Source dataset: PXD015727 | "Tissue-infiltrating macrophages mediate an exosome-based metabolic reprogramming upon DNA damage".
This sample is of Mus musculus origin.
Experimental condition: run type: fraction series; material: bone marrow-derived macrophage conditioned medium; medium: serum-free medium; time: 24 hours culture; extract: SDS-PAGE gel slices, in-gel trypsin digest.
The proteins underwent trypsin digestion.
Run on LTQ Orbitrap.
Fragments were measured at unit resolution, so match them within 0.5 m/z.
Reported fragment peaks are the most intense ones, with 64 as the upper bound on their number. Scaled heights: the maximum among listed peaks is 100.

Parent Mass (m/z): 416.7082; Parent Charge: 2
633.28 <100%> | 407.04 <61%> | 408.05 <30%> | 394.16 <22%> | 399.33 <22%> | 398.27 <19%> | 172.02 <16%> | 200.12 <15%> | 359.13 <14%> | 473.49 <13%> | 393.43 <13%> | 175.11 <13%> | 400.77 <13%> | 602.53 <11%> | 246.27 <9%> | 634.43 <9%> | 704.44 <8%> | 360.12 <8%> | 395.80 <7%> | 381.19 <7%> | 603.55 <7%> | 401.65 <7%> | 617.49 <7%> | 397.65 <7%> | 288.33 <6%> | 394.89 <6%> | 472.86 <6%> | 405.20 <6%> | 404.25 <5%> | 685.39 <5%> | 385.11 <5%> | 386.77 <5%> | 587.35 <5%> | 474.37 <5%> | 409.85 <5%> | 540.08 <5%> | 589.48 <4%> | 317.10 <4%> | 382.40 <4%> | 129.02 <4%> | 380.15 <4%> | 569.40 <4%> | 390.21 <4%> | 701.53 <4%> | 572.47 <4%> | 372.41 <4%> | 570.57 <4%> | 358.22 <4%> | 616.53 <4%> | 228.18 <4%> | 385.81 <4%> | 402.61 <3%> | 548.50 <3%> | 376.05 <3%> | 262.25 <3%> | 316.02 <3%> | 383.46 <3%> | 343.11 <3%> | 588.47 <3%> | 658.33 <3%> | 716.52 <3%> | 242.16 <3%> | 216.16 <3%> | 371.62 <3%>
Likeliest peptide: (+57.02)-AAC(+57.02)NLAR
Match confidence: fair
Also possible: nothing close
Interpreted peaks: 129.02 [b1]; 172.02 [a2]; 175.11 [y1]; 200.12 [b2]; 246.27 [y2]; 359.13 [y3]; 473.49 [y4]; 587.35 [b5]; 633.28 [y5]; 634.43 [y5 isotope]; 658.33 [b6]; 704.44 [y6]